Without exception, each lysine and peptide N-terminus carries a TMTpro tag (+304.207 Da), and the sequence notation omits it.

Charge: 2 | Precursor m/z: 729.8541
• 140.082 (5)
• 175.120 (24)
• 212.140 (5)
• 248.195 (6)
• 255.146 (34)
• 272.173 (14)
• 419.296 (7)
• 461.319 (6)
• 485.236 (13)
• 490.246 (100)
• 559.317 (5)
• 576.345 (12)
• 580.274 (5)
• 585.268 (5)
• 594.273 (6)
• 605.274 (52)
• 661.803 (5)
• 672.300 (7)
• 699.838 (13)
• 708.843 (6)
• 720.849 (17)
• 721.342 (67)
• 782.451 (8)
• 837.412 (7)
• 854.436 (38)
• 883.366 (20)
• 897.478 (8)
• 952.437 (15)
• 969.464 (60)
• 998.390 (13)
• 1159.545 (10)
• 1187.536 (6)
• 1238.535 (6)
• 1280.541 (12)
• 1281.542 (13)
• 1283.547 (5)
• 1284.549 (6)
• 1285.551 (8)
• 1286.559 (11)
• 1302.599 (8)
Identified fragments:
  175.120 y1
  255.146 y2-NH3
  272.173 y2
  461.319 b1
  485.236 b5²⁺
  490.246 y4
  559.317 b2-NH3
  576.345 b2
  585.268 b7-H2O²⁺
  594.273 b7²⁺
  605.274 y5
  720.849 parent-H2O²⁺
  721.342 parent-NH3²⁺
  837.412 b4-NH3
  854.436 b4
  883.366 y7
  952.437 b5-NH3
  969.464 b5
  998.390 y8
  1159.545 a7
  1187.536 b7
Sequence: RDYDDMSPR (confidence 0.99)
Monoisotopic mass: 1457.6894 Da | Precursor error: +2.9 ppm | Share of listed intensity explained: 78% | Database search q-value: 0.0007 | Taxon: Mus musculus

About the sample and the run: This sample is of Mus musculus origin. Conditions of this sample: run type: fraction series; material: cerebellum; fraction: 30. Digestion of the proteins employed trypsin. The instrument was Orbitrap Exploris 480, and the fragmentation method was HCD.